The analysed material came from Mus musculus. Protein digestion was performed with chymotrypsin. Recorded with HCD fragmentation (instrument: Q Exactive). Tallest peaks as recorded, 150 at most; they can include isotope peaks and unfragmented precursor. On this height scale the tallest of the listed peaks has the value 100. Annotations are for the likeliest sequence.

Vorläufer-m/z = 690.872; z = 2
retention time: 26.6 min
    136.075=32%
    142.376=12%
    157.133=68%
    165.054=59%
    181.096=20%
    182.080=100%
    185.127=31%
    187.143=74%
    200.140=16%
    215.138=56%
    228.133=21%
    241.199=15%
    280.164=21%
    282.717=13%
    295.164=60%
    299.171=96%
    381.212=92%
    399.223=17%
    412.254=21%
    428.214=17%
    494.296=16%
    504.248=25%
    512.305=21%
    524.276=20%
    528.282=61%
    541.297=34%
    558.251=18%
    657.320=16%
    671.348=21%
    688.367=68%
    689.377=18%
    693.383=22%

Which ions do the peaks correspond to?
182.080: y1 +Y, 295.164: y2 +L, 693.383: y6, 185.127: b2 +AL, 299.171: b3 +N, 412.254: b4 +L, 541.297: b5 +E, 688.367: b6 +F, 524.276: b5-NH3, 157.133: a2, 187.143: internal TL-CO, 200.140: internal LN-CO, 215.138: internal TL, 228.133: internal LN, 399.223: internal PTVT, 512.305: internal PTVTL, 136.075: imm Y, 689.377: b6+i

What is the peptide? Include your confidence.
ALNLEFPTVTLY
How sure: very high

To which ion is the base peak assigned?
Ion: y1. m/z: 182.080. Corresponds to the last residue (Y), charge 1+.

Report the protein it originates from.
Calsyntenin-3 (Clstn3, Q99JH7), residues 451 to 462.

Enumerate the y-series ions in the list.
y1, y2 and y6.